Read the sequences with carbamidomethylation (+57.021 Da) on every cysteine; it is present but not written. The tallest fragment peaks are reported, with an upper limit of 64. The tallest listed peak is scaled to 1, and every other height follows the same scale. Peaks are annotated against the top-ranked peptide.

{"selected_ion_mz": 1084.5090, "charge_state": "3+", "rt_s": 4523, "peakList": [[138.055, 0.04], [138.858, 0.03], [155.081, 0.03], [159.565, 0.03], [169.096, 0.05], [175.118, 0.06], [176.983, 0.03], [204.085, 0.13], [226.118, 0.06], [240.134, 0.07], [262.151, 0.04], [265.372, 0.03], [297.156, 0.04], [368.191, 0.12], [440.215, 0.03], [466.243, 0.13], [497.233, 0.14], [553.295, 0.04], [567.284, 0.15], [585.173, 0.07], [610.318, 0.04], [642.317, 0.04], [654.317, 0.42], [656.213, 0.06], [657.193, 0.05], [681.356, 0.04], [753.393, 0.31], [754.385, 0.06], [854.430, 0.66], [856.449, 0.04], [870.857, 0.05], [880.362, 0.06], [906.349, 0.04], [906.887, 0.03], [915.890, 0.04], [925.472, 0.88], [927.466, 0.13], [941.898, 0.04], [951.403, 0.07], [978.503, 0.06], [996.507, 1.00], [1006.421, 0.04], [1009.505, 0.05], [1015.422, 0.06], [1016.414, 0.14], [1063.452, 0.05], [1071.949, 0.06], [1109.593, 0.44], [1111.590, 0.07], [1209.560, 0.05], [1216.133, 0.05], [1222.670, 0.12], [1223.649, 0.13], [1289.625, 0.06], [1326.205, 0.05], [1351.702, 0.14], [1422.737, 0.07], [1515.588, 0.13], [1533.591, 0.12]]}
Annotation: 155.08 (GP internal) | 169.10 (PA internal) | 175.12 (y1) | 226.12 (AGP internal) | 240.13 (PAA internal) | 262.15 (y2) | 297.16 (AGPA internal) | 368.19 (y7-H2O++) | 466.24 (y4) | 553.30 (PAAAEL internal) | 567.28 (y5) | 585.17 (b5-H2O) | 654.32 (y6) | 656.21 (b6-H2O) | 657.19 (b6-NH3) | 753.39 (y7) | 854.43 (y8) | 870.86 (b17-H2O++) | 906.89 (b18-NH3++) | 925.47 (y9) | 941.90 (b19-H2O++) | 978.50 (y10-H2O) | 996.51 (y10) | 1006.42 (b20-H2O++) | 1015.42 (b20++) | 1063.45 (b21-NH3++) | 1071.95 (b21++) | 1109.59 (y11) | 1216.13 (y25++) | 1222.67 (y12) | 1289.63 (y26++) | 1351.70 (y13) | 1422.74 (y14) | 1515.59 (b14-H2O) | 1533.59 (b14)
Top hit: EDENDAM(+15.99)ADADRLAGPAAAELLAATVSTGFSR
Confidence: 0.99
Formula: C134H215N39O53S
Calculated monoisotopic mass: 3250.5048 Da
Source protein: Protein MENT (MENT, Q9BUN1)
Location: 65-96
Taxon: Homo sapiens
Neutral mass: 3250.505 Da

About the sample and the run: organism=Homo sapiens. Sample details: material: ejaculated spermatozoa. Peptides were fragmented with HCD.